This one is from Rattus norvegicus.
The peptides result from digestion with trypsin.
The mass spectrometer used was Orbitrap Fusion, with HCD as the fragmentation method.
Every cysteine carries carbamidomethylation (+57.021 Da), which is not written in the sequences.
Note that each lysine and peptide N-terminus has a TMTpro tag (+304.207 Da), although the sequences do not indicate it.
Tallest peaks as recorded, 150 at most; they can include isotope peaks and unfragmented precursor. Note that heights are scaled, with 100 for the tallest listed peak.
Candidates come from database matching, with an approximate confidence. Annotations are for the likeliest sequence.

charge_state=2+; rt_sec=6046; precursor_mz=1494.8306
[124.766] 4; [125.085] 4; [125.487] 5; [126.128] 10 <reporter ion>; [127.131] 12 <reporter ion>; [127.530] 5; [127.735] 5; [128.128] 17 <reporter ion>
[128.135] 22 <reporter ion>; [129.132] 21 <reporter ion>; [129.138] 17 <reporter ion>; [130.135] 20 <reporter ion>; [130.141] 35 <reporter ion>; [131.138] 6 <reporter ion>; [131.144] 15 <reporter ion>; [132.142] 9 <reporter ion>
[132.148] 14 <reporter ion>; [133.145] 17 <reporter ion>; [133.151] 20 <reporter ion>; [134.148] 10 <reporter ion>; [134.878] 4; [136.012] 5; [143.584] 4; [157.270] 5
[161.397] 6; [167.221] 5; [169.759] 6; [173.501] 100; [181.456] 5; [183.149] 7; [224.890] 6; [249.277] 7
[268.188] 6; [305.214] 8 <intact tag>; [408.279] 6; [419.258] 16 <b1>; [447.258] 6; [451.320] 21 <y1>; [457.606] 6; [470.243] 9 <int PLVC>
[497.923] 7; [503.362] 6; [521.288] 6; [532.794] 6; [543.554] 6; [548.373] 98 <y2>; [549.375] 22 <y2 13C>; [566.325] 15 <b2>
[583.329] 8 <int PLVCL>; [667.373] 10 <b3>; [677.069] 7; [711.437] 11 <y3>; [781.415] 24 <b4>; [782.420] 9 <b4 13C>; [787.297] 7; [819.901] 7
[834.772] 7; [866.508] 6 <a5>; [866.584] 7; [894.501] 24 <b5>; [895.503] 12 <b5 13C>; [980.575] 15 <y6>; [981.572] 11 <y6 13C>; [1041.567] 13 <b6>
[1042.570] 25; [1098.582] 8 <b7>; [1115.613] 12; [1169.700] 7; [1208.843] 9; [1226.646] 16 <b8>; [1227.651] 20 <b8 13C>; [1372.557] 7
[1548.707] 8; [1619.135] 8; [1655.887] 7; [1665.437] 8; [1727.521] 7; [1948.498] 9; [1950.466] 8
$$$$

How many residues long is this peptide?
21 residues.

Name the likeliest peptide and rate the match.
NFTNLFGQPLVCLLSPTAYPK, probability 0.99